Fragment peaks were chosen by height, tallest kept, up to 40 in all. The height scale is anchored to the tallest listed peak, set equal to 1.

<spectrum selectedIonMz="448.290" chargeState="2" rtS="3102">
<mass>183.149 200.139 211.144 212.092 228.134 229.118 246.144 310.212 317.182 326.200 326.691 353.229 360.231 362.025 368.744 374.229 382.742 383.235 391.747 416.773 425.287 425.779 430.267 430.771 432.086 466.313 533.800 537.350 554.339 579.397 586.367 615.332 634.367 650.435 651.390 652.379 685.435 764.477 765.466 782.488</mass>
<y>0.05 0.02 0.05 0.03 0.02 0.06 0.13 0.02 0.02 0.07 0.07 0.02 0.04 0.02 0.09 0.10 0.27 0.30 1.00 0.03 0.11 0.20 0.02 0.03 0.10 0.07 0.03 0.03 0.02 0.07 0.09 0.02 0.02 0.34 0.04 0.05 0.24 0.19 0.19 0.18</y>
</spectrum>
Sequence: LPVRLANI
Assignment confidence: 99%
Modified residues: none
Calculated mass: 894.5651 Da
Bond coverage: 7 of 7
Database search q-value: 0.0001
Assigned peaks:
mz,ion
246.144,y2 +NI
317.182,y3 +A
430.267,y4 +L
586.367,y5 +R
685.435,y6 +V
782.488,y7 +P
391.747,y7^2+
211.144,b2 +LP
310.212,b3 +V
466.313,b4 +R
579.397,b5 +L
650.435,b6 +A
764.477,b7 +N
382.742,b7^2+
228.134,y2-H2O
229.118,y2-NH3
765.466,y7-NH3
383.235,y7-NH3^2+
374.229,b7-NH3^2+
183.149,a2
353.229,PVR internal
537.350,PVRLA internal
651.390,PVRLAN internal

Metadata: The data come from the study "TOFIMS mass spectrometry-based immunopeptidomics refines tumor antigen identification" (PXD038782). In terms of species, the sample is from Homo sapiens. HLA class I and II immunoaffinity purification (W6/32, Tü39, L243); peptides analysed in technical replicates on nanoElute-timsTOF Pro in PASEF mode with CID, or on Ultimate 3000-Orbitrap Fusion Lumos with CID/HCD, 90 min gradient. Sample conditions: extract: HLA ligand immunoaffinity purification; method: Orbitrap Fusion Lumos DDA. The peptides went into the measurement without being digested by a protease. Peptide fragmentation: CID.